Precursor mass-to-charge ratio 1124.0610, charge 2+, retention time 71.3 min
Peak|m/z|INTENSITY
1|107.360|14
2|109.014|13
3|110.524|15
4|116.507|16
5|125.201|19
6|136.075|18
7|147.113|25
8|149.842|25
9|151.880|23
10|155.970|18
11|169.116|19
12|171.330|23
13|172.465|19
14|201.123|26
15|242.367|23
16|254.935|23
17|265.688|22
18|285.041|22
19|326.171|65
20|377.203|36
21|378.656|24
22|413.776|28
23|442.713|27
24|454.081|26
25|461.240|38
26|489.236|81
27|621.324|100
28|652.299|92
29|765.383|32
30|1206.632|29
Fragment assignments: 136.08 immonium Y, 147.11 y(1), 326.17 b(3), 377.20 y(3), 461.24 a(4), 489.24 b(4), 621.32 y(5), 652.30 b(5), 765.38 b(6)
Putative peptide: [+26.0157]-ALDYYLLMDAFGNIPFTEK (confidence 40%); alternatively something unlisted (confidence 60%)

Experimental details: Sample origin: Prevotella intermedia ATCC 25611 = DSM 20706. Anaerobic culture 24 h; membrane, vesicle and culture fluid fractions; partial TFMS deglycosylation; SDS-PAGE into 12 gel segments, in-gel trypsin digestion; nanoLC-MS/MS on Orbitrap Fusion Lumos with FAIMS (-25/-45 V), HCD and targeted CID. The sample: strain: ATCC 25611; medium: brain-heart infusion and tryptic soy broth with hemin, vitamin K and cysteine; time: 24 h growth. Digestion of the proteins employed trypsin. Instrument used: Orbitrap Fusion Lumos.